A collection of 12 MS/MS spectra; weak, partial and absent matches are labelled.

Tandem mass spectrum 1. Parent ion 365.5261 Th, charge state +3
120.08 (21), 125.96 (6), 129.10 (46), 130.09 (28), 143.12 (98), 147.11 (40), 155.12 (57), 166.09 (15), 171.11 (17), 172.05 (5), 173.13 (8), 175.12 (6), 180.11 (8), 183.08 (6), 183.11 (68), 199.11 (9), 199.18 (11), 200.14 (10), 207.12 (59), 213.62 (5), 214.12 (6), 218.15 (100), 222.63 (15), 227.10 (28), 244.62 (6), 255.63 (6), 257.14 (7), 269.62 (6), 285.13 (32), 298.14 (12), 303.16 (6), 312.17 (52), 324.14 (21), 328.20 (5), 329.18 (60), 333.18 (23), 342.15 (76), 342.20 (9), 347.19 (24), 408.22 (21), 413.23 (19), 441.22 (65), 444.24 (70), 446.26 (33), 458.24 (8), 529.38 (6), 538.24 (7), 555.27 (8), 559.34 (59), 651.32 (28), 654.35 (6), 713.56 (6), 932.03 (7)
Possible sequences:
#1 HFGVD(-h2o)IPEAK, 0.90
Modifications: dehydration on D5
Matched intensity: 54%
Source protein: Thioredoxin domain-containing protein (txdc-12.1, Q9NA78)
Species: Caenorhabditis elegans
Residues whose order the peaks leave open: H1-F2
Fragment ions:
120.08 (21) imm(F), 125.96 (6) ?, 129.10 (46) y1-H2O, 130.09 (28) y1-NH3, 143.12 (98) ?, 147.11 (40) y1, 155.12 (57) ?, 166.09 (15) ?, 171.11 (17) ?, 172.05 (5) ?, 173.13 (8) ?, 175.12 (6) ?, 180.11 (8) ?, 183.08 (6) ?, 183.11 (68) ?, 199.11 (9) int PE-CO, 199.18 (11) ?, 200.14 (10) y2-H2O, 207.12 (59) ?, 213.62 (5) y4-H2O(2+), 214.12 (6) ?, 218.15 (100) y2, 222.63 (15) y4(2+), 227.10 (28) int PE, 244.62 (6) ?, 255.63 (6) ?, 257.14 (7) a2, 269.62 (6) b5(2+), 285.13 (32) b2, 298.14 (12) int PEA, 303.16 (6) ?, 312.17 (52) ?, 324.14 (21) b3-H2O, 328.20 (5) ?, 329.18 (60) y3-H2O, 333.18 (23) ?, 342.15 (76) b3, 342.20 (9) ?, 347.19 (24) y3, 408.22 (21) ?, 413.23 (19) a4, 441.22 (65) b4, 444.24 (70) y4, 446.26 (33) ?, 458.24 (8) ?, 529.38 (6) ?, 538.24 (7) b5, 555.27 (8) ?, 559.34 (59) ?, 651.32 (28) b6, 654.35 (6) y6, 713.56 (6) ?, 932.03 (7) ?

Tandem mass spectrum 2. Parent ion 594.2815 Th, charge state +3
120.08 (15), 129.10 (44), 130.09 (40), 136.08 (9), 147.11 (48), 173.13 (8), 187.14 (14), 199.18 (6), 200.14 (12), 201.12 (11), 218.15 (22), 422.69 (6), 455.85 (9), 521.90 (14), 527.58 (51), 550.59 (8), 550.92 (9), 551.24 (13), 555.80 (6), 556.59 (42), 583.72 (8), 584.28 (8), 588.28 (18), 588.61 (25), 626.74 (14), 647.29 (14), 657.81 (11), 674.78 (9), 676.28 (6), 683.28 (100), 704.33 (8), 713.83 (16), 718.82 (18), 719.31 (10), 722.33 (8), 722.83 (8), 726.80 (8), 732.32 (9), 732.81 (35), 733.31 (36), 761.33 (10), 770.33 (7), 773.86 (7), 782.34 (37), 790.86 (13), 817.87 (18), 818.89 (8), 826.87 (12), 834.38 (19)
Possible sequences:
#1 LSHEVGWQFQDVVAK, carrying a calcium ion in place of two protons (+37.947 Da) at an undetermined site, 0.90
Source protein: Large ribosomal subunit protein uL13 (rpl-13A, Q27389)
Species: Caenorhabditis elegans
Fragment ions:
120.08 (15) imm(F), 129.10 (44) y1-H2O, 130.09 (40) y1-NH3, 136.08 (9) ?, 147.11 (48) y1, 173.13 (8) a2, 187.14 (14) ?, 199.18 (6) ?, 200.14 (12) y2-H2O, 201.12 (11) b2, 218.15 (22) y2, 422.69 (6) y7(2+), 455.85 (9) ?, 521.90 (14) ?, 527.58 (51) y13(3+), 550.59 (8) ?, 550.92 (9) ?, 551.24 (13) y5-H2O, 555.80 (6) ?, 556.59 (42) y14(3+), 583.72 (8) ?, 584.28 (8) ?, 588.28 (18) parent-H2O(3+), 588.61 (25) parent-NH3(3+), 626.74 (14) ?, 647.29 (14) ?, 657.81 (11) y11(2+), 674.78 (9) ?, 676.28 (6) ?, 683.28 (100) b11(2+), 704.33 (8) ?, 713.83 (16) ?, 718.82 (18) ?, 719.31 (10) ?, 722.33 (8) y12(2+), 722.83 (8) y12(2+) iso1, 726.80 (8) ?, 732.32 (9) ?, 732.81 (35) b12(2+), 733.31 (36) b12(2+) iso1, 761.33 (10) ?, 770.33 (7) ?, 773.86 (7) ?, 782.34 (37) b13(2+), 790.86 (13) y13(2+), 817.87 (18) b14(2+), 818.89 (8) ?, 826.87 (12) ?, 834.38 (19) y14(2+)

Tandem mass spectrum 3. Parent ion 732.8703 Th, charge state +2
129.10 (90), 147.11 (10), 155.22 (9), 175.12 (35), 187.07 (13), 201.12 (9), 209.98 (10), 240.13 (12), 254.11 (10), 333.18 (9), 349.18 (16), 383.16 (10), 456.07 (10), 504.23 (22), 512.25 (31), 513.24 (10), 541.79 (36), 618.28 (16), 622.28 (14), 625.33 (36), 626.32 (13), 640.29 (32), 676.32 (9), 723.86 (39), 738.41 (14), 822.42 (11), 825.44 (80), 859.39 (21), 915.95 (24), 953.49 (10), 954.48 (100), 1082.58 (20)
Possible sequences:
#1 VN(-nh3)GEKESIIYSSR, 0.60
Fragment ions:
129.10 (90) ?, 147.11 (10) ?, 155.22 (9) ?, 175.12 (35) y1, 187.07 (13) int GE, 201.12 (9) int SI, 209.98 (10) ?, 240.13 (12) ?, 254.11 (10) b3, 333.18 (9) ?, 349.18 (16) y3, 383.16 (10) b4, 456.07 (10) ?, 504.23 (22) ?, 512.25 (31) y4, 513.24 (10) ?, 541.79 (36) y9(2+), 618.28 (16) ?, 622.28 (14) b6-H2O, 625.33 (36) y5, 626.32 (13) y11-NH3(2+), 640.29 (32) b6, 676.32 (9) ?, 723.86 (39) parent-H2O(2+), 738.41 (14) y6, 822.42 (11) ?, 825.44 (80) y7, 859.39 (21) ?, 915.95 (24) ?, 953.49 (10) b9, 954.48 (100) y8, 1082.58 (20) y9

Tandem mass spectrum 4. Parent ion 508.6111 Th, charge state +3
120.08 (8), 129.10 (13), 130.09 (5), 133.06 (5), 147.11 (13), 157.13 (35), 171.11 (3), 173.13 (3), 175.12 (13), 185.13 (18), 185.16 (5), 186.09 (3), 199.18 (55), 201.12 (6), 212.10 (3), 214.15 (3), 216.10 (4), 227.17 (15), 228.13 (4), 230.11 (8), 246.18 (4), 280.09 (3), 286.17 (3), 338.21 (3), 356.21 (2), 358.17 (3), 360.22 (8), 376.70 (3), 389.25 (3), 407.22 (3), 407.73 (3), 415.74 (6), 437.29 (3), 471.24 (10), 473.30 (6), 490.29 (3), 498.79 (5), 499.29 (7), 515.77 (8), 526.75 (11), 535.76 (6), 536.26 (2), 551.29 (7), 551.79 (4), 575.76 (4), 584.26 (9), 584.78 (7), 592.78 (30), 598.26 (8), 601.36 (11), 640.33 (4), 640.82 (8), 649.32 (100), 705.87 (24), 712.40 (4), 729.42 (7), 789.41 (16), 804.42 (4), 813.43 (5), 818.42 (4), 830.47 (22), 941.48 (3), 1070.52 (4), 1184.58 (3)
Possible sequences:
#1 IILNEQH(cam)ETTIR, 0.40
#2 IILNEQHE(cam)TTIR, 0.35
Fragment ions for the leading candidate:
120.08 (8) ?, 129.10 (13) ?, 130.09 (5) ?, 133.06 (5) ?, 147.11 (13) ?, 157.13 (35) ?, 171.11 (3) ?, 173.13 (3) ?, 175.12 (13) y1, 185.13 (18) ?, 185.16 (5) ?, 186.09 (3) ?, 199.18 (55) a2, 201.12 (6) ?, 212.10 (3) ?, 214.15 (3) ?, 216.10 (4) ?, 227.17 (15) b2, 228.13 (4) int LN, 230.11 (8) ?, 246.18 (4) ?, 280.09 (3) ?, 286.17 (3) ?, 338.21 (3) ?, 356.21 (2) ?, 358.17 (3) ?, 360.22 (8) ?, 376.70 (3) ?, 389.25 (3) y3, 407.22 (3) ?, 407.73 (3) ?, 415.74 (6) ?, 437.29 (3) ?, 471.24 (10) y7(2+), 473.30 (6) ?, 490.29 (3) y4, 498.79 (5) ?, 499.29 (7) ?, 515.77 (8) ?, 526.75 (11) y8-H2O(2+), 535.76 (6) y8(2+), 536.26 (2) ?, 551.29 (7) ?, 551.79 (4) ?, 575.76 (4) ?, 584.26 (9) ?, 584.78 (7) ?, 592.78 (30) y9(2+), 598.26 (8) ?, 601.36 (11) ?, 640.33 (4) y10-H2O(2+), 640.82 (8) y10-NH3(2+), 649.32 (100) y10(2+), 705.87 (24) y11(2+), 712.40 (4) ?, 729.42 (7) ?, 789.41 (16) ?, 804.42 (4) ?, 813.43 (5) y6, 818.42 (4) ?, 830.47 (22) ?, 941.48 (3) y7, 1070.52 (4) y8, 1184.58 (3) y9

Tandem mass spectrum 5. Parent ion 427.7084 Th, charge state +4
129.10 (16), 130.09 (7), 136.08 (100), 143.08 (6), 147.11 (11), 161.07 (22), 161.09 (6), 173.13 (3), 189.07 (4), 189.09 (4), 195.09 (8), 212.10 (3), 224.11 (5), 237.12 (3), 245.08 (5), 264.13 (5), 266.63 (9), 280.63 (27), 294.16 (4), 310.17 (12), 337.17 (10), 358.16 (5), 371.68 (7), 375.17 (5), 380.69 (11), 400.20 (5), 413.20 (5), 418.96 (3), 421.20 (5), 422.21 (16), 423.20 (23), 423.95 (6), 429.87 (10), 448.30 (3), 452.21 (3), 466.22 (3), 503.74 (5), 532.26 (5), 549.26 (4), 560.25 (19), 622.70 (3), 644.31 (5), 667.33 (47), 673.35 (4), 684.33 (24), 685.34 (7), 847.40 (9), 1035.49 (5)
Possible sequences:
#1 HGVEHLST(-h2o)YYTQYK, 0.35
#2 HGVEHLSTYYT(-h2o)QYK, 0.30
#3 HGVEHLS(-h2o)TYYTQYK, 0.20
Source protein: Large ribosomal subunit protein eL21 (rpl-21, P34334)
Species: Caenorhabditis elegans
Fragment ions for the leading candidate:
129.10 (16) y1-H2O, 130.09 (7) y1-NH3, 136.08 (100) imm(Y), 143.08 (6) ?, 147.11 (11) y1, 161.07 (22) ?, 161.09 (6) ?, 173.13 (3) ?, 189.07 (4) ?, 189.09 (4) ?, 195.09 (8) b2, 212.10 (3) b4(2+), 224.11 (5) ?, 237.12 (3) ?, 245.08 (5) ?, 264.13 (5) ?, 266.63 (9) ?, 280.63 (27) b5(2+), 294.16 (4) b3, 310.17 (12) y2, 337.17 (10) b6(2+), 358.16 (5) ?, 371.68 (7) b7-H2O(2+), 375.17 (5) ?, 380.69 (11) b7(2+), 400.20 (5) ?, 413.20 (5) b8-H2O(2+), 418.96 (3) ?, 421.20 (5) y3-NH3, 422.21 (16) b8(2+), 423.20 (23) b4, 423.95 (6) ?, 429.87 (10) ?, 448.30 (3) ?, 452.21 (3) ?, 466.22 (3) ?, 503.74 (5) b9(2+), 532.26 (5) a5, 549.26 (4) ?, 560.25 (19) b5, 622.70 (3) ?, 644.31 (5) ?, 667.33 (47) ?, 673.35 (4) b6, 684.33 (24) y5-H2O, 685.34 (7) ?, 847.40 (9) y6-H2O, 1035.49 (5) y8

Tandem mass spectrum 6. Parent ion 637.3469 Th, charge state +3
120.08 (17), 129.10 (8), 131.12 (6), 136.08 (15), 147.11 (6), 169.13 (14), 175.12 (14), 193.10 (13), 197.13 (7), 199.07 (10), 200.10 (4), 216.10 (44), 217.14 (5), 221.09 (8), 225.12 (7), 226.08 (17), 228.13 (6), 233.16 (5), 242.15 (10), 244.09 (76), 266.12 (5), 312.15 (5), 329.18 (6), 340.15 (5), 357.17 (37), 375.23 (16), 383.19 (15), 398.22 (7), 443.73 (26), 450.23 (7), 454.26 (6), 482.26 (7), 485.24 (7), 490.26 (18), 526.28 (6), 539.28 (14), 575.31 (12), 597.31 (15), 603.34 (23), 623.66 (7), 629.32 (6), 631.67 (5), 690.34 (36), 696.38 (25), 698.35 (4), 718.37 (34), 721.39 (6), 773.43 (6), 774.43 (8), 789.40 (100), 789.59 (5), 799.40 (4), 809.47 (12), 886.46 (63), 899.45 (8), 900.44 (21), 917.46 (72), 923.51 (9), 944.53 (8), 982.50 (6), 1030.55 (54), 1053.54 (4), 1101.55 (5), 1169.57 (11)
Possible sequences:
#1 FLHQAVLNTPVDTE(cam)IR, 0.35
Fragment ions:
120.08 (17) imm(F), 129.10 (8) ?, 131.12 (6) ?, 136.08 (15) ?, 147.11 (6) ?, 169.13 (14) ?, 175.12 (14) y1, 193.10 (13) ?, 197.13 (7) ?, 199.07 (10) ?, 200.10 (4) ?, 216.10 (44) ?, 217.14 (5) ?, 221.09 (8) ?, 225.12 (7) ?, 226.08 (17) ?, 228.13 (6) ?, 233.16 (5) a2, 242.15 (10) ?, 244.09 (76) ?, 266.12 (5) ?, 312.15 (5) int PVD, 329.18 (6) int LNT, 340.15 (5) ?, 357.17 (37) ?, 375.23 (16) ?, 383.19 (15) ?, 398.22 (7) b3, 443.73 (26) y7(2+), 450.23 (7) ?, 454.26 (6) ?, 482.26 (7) ?, 485.24 (7) ?, 490.26 (18) ?, 526.28 (6) b4, 539.28 (14) ?, 575.31 (12) y4, 597.31 (15) b5, 603.34 (23) ?, 623.66 (7) ?, 629.32 (6) ?, 631.67 (5) ?, 690.34 (36) y5, 696.38 (25) b6, 698.35 (4) ?, 718.37 (34) ?, 721.39 (6) ?, 773.43 (6) ?, 774.43 (8) ?, 789.40 (100) y6, 789.59 (5) ?, 799.40 (4) ?, 809.47 (12) b7, 886.46 (63) y7, 899.45 (8) ?, 900.44 (21) ?, 917.46 (72) ?, 923.51 (9) b8, 944.53 (8) ?, 982.50 (6) ?, 1030.55 (54) ?, 1053.54 (4) ?, 1101.55 (5) y9, 1169.57 (11) ?

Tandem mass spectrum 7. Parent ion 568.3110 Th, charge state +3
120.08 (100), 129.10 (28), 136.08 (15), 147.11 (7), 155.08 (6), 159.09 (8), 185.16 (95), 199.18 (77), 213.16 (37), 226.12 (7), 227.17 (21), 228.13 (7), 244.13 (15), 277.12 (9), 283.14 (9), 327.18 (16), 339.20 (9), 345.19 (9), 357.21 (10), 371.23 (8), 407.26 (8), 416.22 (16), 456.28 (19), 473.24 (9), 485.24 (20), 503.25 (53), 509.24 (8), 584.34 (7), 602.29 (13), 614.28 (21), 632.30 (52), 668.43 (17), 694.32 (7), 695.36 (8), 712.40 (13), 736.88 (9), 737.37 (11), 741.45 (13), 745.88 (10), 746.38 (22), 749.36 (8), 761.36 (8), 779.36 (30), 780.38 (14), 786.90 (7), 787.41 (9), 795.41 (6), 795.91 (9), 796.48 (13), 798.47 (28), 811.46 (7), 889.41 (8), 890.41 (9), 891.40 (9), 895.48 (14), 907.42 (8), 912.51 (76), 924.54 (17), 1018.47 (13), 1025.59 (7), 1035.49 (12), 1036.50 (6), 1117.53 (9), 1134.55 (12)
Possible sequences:
#1 IVDKLVQQFESAST(-h2o)R, 0.55
#2 IVDKLVQQFESAS(-h2o)TR, 0.35
Source protein: Vitellogenin-6 (vit-6, P18948)
Species: Caenorhabditis elegans
Fragment ions for the leading candidate:
120.08 (100) imm(F), 129.10 (28) ?, 136.08 (15) ?, 147.11 (7) ?, 155.08 (6) ?, 159.09 (8) ?, 185.16 (95) a2, 199.18 (77) ?, 213.16 (37) b2, 226.12 (7) ?, 227.17 (21) ?, 228.13 (7) int VQ, 244.13 (15) int DK, 277.12 (9) int FE, 283.14 (9) ?, 327.18 (16) y3-H2O, 339.20 (9) ?, 345.19 (9) y3, 357.21 (10) int DKL, 371.23 (8) ?, 407.26 (8) ?, 416.22 (16) y4, 456.28 (19) b4, 473.24 (9) ?, 485.24 (20) y5-H2O, 503.25 (53) y5, 509.24 (8) y9-H2O(2+), 584.34 (7) ?, 602.29 (13) ?, 614.28 (21) y6-H2O, 632.30 (52) y6, 668.43 (17) b6, 694.32 (7) ?, 695.36 (8) ?, 712.40 (13) ?, 736.88 (9) y13-H2O(2+), 737.37 (11) y13-NH3(2+), 741.45 (13) ?, 745.88 (10) y13(2+), 746.38 (22) ?, 749.36 (8) ?, 761.36 (8) y7-H2O, 779.36 (30) ?, 780.38 (14) ?, 786.90 (7) y14-NH3(2+), 787.41 (9) y14-NH3(2+) iso1, 795.41 (6) y14(2+), 795.91 (9) y14(2+) iso1, 796.48 (13) ?, 798.47 (28) ?, 811.46 (7) ?, 889.41 (8) y8-H2O, 890.41 (9) ?, 891.40 (9) ?, 895.48 (14) ?, 907.42 (8) y8, 912.51 (76) ?, 924.54 (17) b8, 1018.47 (13) ?, 1025.59 (7) ?, 1035.49 (12) y9, 1036.50 (6) ?, 1117.53 (9) y10-NH3, 1134.55 (12) y10

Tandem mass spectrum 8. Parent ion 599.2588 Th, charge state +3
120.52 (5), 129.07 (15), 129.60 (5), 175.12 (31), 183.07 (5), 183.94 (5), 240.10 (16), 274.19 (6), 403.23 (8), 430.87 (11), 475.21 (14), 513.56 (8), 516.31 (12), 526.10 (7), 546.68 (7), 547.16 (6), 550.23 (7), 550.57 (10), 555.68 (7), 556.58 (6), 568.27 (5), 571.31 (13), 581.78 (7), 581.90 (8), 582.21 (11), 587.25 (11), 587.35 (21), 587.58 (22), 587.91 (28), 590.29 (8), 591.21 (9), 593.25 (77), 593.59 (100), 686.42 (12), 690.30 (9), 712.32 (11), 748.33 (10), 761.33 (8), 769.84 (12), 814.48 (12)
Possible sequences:
#1 EQDDEPTEQVAIVER with a calcium ion in place of two protons (+37.947 Da) (unlocalised), 0.90
Source protein: Vitellogenin-6 (vit-6, P18948)
Species: Caenorhabditis elegans
Fragment ions:
120.52 (5) ?, 129.07 (15) ?, 129.60 (5) ?, 175.12 (31) y1, 183.07 (5) ?, 183.94 (5) ?, 240.10 (16) b2-H2O, 274.19 (6) ?, 403.23 (8) y3, 430.87 (11) ?, 475.21 (14) y12(3+), 513.56 (8) y13(3+), 516.31 (12) y4, 526.10 (7) b4, 546.68 (7) ?, 547.16 (6) ?, 550.23 (7) ?, 550.57 (10) ?, 555.68 (7) ?, 556.58 (6) ?, 568.27 (5) ?, 571.31 (13) y10(2+), 581.78 (7) ?, 581.90 (8) ?, 582.21 (11) ?, 587.25 (11) ?, 587.35 (21) y5, 587.58 (22) ?, 587.91 (28) ?, 590.29 (8) ?, 591.21 (9) ?, 593.25 (77) parent-H2O(3+), 593.59 (100) parent-NH3(3+), 686.42 (12) y6, 690.30 (9) ?, 712.32 (11) y12(2+), 748.33 (10) ?, 761.33 (8) ?, 769.84 (12) y13(2+), 814.48 (12) y7

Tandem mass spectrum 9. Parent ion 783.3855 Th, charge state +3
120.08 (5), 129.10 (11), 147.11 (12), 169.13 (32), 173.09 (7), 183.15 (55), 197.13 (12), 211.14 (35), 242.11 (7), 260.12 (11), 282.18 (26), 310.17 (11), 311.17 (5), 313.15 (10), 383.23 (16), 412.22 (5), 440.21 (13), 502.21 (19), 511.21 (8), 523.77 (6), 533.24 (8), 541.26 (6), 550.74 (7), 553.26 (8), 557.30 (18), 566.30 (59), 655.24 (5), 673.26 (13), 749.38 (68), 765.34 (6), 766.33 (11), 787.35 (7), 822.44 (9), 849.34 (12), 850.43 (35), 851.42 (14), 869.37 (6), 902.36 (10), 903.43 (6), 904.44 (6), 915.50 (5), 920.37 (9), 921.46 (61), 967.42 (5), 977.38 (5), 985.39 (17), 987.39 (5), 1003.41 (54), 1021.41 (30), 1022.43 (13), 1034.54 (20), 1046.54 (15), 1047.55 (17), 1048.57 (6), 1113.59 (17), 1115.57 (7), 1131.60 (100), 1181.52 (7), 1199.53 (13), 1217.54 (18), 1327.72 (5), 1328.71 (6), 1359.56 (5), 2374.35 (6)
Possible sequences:
#1 TGTAW(ox)GSGDATPVPLATPVNEYK, 0.75
Fragment ions:
120.08 (5) ?, 129.10 (11) y1-H2O, 147.11 (12) y1, 169.13 (32) int PV-CO, 173.09 (7) int TA, 183.15 (55) int PL-CO, 197.13 (12) int PV, 211.14 (35) int PL, 242.11 (7) b3-H2O, 260.12 (11) b3, 282.18 (26) int PLA, 310.17 (11) y2, 311.17 (5) int PVN, 313.15 (10) b4-H2O, 383.23 (16) int PLAT, 412.22 (5) int TPVN, 440.21 (13) int PVNE, 502.21 (19) ?, 511.21 (8) ?, 523.77 (6) ?, 533.24 (8) b5, 541.26 (6) ?, 550.74 (7) ?, 553.26 (8) y4, 557.30 (18) y10-H2O(2+), 566.30 (59) y10(2+), 655.24 (5) ?, 673.26 (13) ?, 749.38 (68) y6, 765.34 (6) ?, 766.33 (11) ?, 787.35 (7) ?, 822.44 (9) ?, 849.34 (12) b9, 850.43 (35) y7, 851.42 (14) ?, 869.37 (6) ?, 902.36 (10) b10-H2O, 903.43 (6) ?, 904.44 (6) y8-NH3, 915.50 (5) ?, 920.37 (9) b10, 921.46 (61) y8, 967.42 (5) ?, 977.38 (5) ?, 985.39 (17) ?, 987.39 (5) ?, 1003.41 (54) b11-H2O, 1021.41 (30) b11, 1022.43 (13) ?, 1034.54 (20) y9, 1046.54 (15) ?, 1047.55 (17) ?, 1048.57 (6) ?, 1113.59 (17) y10-H2O, 1115.57 (7) ?, 1131.60 (100) y10, 1181.52 (7) ?, 1199.53 (13) b13-H2O, 1217.54 (18) b13, 1327.72 (5) y12, 1328.71 (6) y12 iso1, 1359.56 (5) ?, 2374.35 (6) ?

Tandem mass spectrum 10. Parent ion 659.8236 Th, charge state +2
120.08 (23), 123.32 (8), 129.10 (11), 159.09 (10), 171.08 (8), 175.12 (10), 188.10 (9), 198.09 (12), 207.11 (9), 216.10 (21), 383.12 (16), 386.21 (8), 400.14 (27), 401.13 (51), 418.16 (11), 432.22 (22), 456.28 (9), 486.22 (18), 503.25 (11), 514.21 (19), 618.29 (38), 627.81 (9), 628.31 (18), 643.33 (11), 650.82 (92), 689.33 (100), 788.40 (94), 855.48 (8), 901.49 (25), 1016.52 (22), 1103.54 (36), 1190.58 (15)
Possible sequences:
#1 QSSDIVAWAS(fo)AR, 0.85
Modifications: formylation on S10
Matched intensity: 79%
Source protein: Protein disulfide-isomerase A6 homolog (pdi-6, Q11067)
Species: Caenorhabditis elegans
Residues whose order the peaks leave open: A9-A11
Fragment ions:
120.08 (23) ?, 123.32 (8) ?, 129.10 (11) ?, 159.09 (10) imm(W), 171.08 (8) ?, 175.12 (10) y1, 188.10 (9) a2, 198.09 (12) b2-H2O, 207.11 (9) ?, 216.10 (21) b2, 383.12 (16) ?, 386.21 (8) ?, 400.14 (27) b4-H2O, 401.13 (51) b4-NH3, 418.16 (11) b4, 432.22 (22) y4, 456.28 (9) ?, 486.22 (18) ?, 503.25 (11) ?, 514.21 (19) b5-NH3, 618.29 (38) y5, 627.81 (9) ?, 628.31 (18) ?, 643.33 (11) ?, 650.82 (92) parent-H2O(2+), 689.33 (100) y6, 788.40 (94) y7, 855.48 (8) ?, 901.49 (25) y8, 1016.52 (22) y9, 1103.54 (36) y10, 1190.58 (15) y11

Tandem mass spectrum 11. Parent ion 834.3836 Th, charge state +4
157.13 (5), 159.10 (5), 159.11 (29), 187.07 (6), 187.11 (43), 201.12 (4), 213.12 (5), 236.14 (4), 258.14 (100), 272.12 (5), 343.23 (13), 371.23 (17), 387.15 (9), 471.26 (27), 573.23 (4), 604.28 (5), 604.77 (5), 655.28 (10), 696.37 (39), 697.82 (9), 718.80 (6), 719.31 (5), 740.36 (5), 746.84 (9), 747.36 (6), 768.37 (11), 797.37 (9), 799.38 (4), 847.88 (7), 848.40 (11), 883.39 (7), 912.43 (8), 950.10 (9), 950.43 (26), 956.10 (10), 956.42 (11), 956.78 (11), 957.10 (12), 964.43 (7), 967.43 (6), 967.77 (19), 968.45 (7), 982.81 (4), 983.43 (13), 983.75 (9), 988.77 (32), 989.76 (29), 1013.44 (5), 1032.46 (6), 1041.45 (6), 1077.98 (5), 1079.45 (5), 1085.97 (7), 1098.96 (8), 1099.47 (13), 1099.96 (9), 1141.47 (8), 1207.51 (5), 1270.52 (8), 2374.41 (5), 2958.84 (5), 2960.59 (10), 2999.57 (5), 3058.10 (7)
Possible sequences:
#1 SVALPPGM(ox)QQIDEEETTVADKDST(ph)PQPQAR, 0.30
#2 SVALPP(ox)GMQQIDEEETTVADKDS(ph)TPQPQAR, 0.30
#3 SVALPPGM(ox)QQIDEEETTVADKDS(ph)TPQPQAR, 0.25
Source protein: Guanyl-specific ribonuclease pgl-1 (pgl-1, Q9TZQ3)
Species: Caenorhabditis elegans
Fragment ions for the leading candidate:
157.13 (5) ?, 159.10 (5) ?, 159.11 (29) a2, 187.07 (6) int AD, 187.11 (43) b2, 201.12 (4) int TV, 213.12 (5) ?, 236.14 (4) y4(2+), 258.14 (100) b3, 272.12 (5) ?, 343.23 (13) a4, 371.23 (17) b4, 387.15 (9) ?, 471.26 (27) y4, 573.23 (4) ?, 604.28 (5) y10(2+), 604.77 (5) ?, 655.28 (10) int PPGM(ox)QQ, 696.37 (39) y6, 697.82 (9) ?, 718.80 (6) ?, 719.31 (5) ?, 740.36 (5) ?, 746.84 (9) y13(2+), 747.36 (6) ?, 768.37 (11) ?, 797.37 (9) y14(2+), 799.38 (4) ?, 847.88 (7) y15(2+), 848.40 (11) ?, 883.39 (7) ?, 912.43 (8) ?, 950.10 (9) ?, 950.43 (26) ?, 956.10 (10) ?, 956.42 (11) y25(3+), 956.78 (11) ?, 957.10 (12) ?, 964.43 (7) y8, 967.43 (6) ?, 967.77 (19) ?, 968.45 (7) ?, 982.81 (4) ?, 983.43 (13) ?, 983.75 (9) ?, 988.77 (32) y26(3+), 989.76 (29) ?, 1013.44 (5) ?, 1032.46 (6) y18-H2O(2+), 1041.45 (6) y18(2+), 1077.98 (5) ?, 1079.45 (5) y9, 1085.97 (7) ?, 1098.96 (8) y19(2+), 1099.47 (13) y19(2+) iso1, 1099.96 (9) ?, 1141.47 (8) ?, 1207.51 (5) ?, 1270.52 (8) ?, 2374.41 (5) ?, 2958.84 (5) ?, 2960.59 (10) ?, 2999.57 (5) ?, 3058.10 (7) ?

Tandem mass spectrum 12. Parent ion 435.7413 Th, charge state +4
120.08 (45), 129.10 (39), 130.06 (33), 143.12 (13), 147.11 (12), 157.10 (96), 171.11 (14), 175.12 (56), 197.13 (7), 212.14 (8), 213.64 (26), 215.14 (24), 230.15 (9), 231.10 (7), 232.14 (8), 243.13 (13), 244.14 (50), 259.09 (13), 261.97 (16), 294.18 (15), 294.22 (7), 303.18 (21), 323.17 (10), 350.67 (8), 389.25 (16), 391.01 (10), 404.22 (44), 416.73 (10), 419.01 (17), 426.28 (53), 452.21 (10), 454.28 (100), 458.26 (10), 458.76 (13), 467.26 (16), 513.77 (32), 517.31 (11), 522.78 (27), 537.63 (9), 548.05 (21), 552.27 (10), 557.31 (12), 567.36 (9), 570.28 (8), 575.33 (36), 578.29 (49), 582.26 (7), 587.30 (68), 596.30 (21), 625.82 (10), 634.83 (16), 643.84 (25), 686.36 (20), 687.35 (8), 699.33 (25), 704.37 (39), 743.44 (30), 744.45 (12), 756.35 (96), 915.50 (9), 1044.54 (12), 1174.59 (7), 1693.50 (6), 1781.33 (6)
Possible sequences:
#1 RSPILEET(-h2o)KEWTLR, 0.50
#2 RSPILEE(-h2o)TKEWTLR, 0.35
Fragment ions for the leading candidate:
120.08 (45) ?, 129.10 (39) ?, 130.06 (33) ?, 143.12 (13) ?, 147.11 (12) ?, 157.10 (96) ?, 171.11 (14) ?, 175.12 (56) y1, 197.13 (7) int TL-H2O, 212.14 (8) int T(-h2o)K, 213.64 (26) ?, 215.14 (24) int TL, 230.15 (9) ?, 231.10 (7) int EE-CO, 232.14 (8) ?, 243.13 (13) int LE, 244.14 (50) b2, 259.09 (13) int EE, 261.97 (16) ?, 294.18 (15) ?, 294.22 (7) ?, 303.18 (21) ?, 323.17 (10) ?, 350.67 (8) ?, 389.25 (16) y3, 391.01 (10) ?, 404.22 (44) b7-H2O(2+), 416.73 (10) y6(2+), 419.01 (17) ?, 426.28 (53) a4, 452.21 (10) ?, 454.28 (100) b4, 458.26 (10) y7(2+), 458.76 (13) ?, 467.26 (16) y11(3+), 513.77 (32) y8-H2O(2+), 517.31 (11) ?, 522.78 (27) y8(2+), 537.63 (9) ?, 548.05 (21) ?, 552.27 (10) ?, 557.31 (12) y4-H2O, 567.36 (9) b5, 570.28 (8) ?, 575.33 (36) y4, 578.29 (49) y9-H2O(2+), 582.26 (7) ?, 587.30 (68) y9(2+), 596.30 (21) ?, 625.82 (10) ?, 634.83 (16) y10-H2O(2+), 643.84 (25) y10(2+), 686.36 (20) y5-H2O, 687.35 (8) y5-NH3, 699.33 (25) ?, 704.37 (39) y5, 743.44 (30) ?, 744.45 (12) ?, 756.35 (96) ?, 915.50 (9) y7, 1044.54 (12) y8, 1174.59 (7) ?, 1693.50 (6) ?, 1781.33 (6) ?

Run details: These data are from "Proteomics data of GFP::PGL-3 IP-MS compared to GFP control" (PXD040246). The biological material was derived from Caenorhabditis elegans. Sample details: material: embryos; treatment: heat stress (26 °C); extract: GFP-Trap immunoprecipitation. Digestion was done with trypsin. Precursors were fragmented using HCD; instrument: Orbitrap Exploris 480.